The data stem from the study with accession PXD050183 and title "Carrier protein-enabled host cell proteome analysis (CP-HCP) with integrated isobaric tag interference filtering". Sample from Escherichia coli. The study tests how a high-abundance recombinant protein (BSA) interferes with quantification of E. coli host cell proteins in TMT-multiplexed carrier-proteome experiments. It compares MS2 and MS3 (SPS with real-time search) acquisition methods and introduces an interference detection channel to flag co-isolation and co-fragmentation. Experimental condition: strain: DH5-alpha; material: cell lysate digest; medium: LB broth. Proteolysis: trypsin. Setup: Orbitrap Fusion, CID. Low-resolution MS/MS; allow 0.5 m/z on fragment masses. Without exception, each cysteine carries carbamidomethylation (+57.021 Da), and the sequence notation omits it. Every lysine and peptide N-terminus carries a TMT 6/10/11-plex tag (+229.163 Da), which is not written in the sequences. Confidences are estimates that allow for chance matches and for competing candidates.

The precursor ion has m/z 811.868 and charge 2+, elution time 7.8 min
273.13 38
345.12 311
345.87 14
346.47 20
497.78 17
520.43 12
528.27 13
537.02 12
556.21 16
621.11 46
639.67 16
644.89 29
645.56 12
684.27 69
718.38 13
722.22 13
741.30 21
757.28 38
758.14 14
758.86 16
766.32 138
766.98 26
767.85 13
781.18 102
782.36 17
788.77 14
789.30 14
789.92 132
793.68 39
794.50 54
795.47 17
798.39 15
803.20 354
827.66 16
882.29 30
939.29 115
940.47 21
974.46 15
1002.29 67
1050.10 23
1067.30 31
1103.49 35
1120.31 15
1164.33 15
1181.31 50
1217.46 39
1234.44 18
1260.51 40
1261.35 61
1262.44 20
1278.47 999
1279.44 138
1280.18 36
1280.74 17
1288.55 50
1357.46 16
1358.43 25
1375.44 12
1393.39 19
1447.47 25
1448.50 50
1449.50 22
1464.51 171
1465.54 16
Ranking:
1. DPNQGTCTNACR - near certain
Calculated mass: 1621.7140 Da
Explained intensity: 68%
Bond coverage: 11 of 11
Taxon: Escherichia coli
Neutral mass: 1621.721 Da
Stretches of unproven order: none
Peak assignments:
273.13 38 ?
345.12 311 b1
345.87 14 ?
346.47 20 ?
497.78 17 ?
520.43 12 ?
528.27 13 ?
537.02 12 ?
556.21 16 ?
621.11 46 y5
639.67 16 ?
644.89 29 ?
645.56 12 ?
684.27 69 b4
718.38 13 ?
722.22 13 ?
741.30 21 b5
757.28 38 ?
758.14 14 ?
758.86 16 ?
766.32 138 ?
766.98 26 ?
767.85 13 ?
781.18 102 y6
782.36 17 y6 13C
788.77 14 ?
789.30 14 ?
789.92 132 ?
793.68 39 ?
794.50 54 ?
795.47 17 ?
798.39 15 ?
803.20 354 precursor-H2O++
827.66 16 ?
882.29 30 y7
939.29 115 y8
940.47 21 y8 13C
974.46 15 ?
1002.29 67 b7
1050.10 23 ?
1067.30 31 y9
1103.49 35 b8
1120.31 15 ?
1164.33 15 ?
1181.31 50 y10
1217.46 39 b9
1234.44 18 ?
1260.51 40 ?
1261.35 61 y11-NH3
1262.44 20 y11-NH3 13C
1278.47 999 y11
1279.44 138 y11 13C
1280.18 36 ?
1280.74 17 ?
1288.55 50 b10
1357.46 16 ?
1358.43 25 ?
1375.44 12 ?
1393.39 19 ?
1447.47 25 ?
1448.50 50 b11
1449.50 22 b11 13C
1464.51 171 ?
1465.54 16 ?